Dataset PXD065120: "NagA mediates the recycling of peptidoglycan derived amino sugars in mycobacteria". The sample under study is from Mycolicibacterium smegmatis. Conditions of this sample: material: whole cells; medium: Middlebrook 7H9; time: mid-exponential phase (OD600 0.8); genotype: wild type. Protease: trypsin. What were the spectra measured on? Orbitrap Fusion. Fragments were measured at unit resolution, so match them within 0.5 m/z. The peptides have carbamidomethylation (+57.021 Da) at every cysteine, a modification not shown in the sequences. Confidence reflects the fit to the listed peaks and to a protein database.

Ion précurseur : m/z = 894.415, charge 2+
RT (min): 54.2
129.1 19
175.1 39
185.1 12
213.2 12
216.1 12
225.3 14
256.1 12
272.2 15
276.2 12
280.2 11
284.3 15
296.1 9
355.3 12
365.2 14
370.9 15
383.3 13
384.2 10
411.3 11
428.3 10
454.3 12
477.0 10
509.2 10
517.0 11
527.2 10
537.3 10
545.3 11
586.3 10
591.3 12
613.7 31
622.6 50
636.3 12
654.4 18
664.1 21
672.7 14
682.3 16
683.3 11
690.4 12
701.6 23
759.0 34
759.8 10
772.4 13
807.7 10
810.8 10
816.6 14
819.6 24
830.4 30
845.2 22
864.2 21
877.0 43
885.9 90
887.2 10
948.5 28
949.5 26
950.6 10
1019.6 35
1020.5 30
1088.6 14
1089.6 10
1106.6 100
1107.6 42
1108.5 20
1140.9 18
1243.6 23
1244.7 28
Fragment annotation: y1 175.1, y2 276.2, y5 591.3, y6 690.4, y7 819.6, y8 948.5, y9 1019.6, y10 1106.6, y11 1243.6, y11^2 622.6, y13^2 701.6, y14^2 759.0, y15^2 816.6, y16^2 845.2, b3 272.2, b6 545.3, b7 682.3, y10-18 1088.6, b6-18 527.2, a2 129.1, a7 654.4, p-18^2 885.9, y10 isotope 1107.6
Call: VGDDGTHSAEEVMALTR, probability 0.99
Mods: none
Elemental formula: C72H118N22O29S
Calculated mass: 1786.8156 Da
Share of listed intensity explained: 51%
Backbone bonds with an ion: 13 of 16
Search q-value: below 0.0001
Measured neutral mass: 1786.815 Da